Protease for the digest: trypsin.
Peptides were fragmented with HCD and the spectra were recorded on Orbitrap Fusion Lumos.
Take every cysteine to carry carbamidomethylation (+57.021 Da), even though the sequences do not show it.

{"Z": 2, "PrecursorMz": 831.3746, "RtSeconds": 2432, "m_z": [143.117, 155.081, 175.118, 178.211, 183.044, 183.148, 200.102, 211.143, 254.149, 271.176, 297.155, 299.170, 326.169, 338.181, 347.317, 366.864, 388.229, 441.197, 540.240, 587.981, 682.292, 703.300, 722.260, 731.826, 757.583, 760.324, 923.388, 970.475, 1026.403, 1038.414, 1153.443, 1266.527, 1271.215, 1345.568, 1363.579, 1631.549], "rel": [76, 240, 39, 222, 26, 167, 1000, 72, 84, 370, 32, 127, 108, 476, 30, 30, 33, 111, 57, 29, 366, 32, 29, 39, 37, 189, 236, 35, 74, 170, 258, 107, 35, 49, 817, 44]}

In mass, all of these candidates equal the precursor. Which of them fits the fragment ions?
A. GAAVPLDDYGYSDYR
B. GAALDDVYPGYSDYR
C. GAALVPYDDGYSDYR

A
b and y ions matched: 14 for A, 7 for B and 8 for C.

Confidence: firm
Assignments:
y1: 175.12
internal-PL-CO: 183.15
b3: 200.10
internal-PL: 211.14
a4: 271.18
b4: 299.17
internal-PLD: 326.17
y2: 338.18
internal-PLDD: 441.20
y4: 540.24
y11++: 682.29
y5: 703.30
y12++: 731.83
y6: 760.32
y7: 923.39
y8: 1038.41
y9: 1153.44
y10: 1266.53
y11-H2O: 1345.57
y11: 1363.58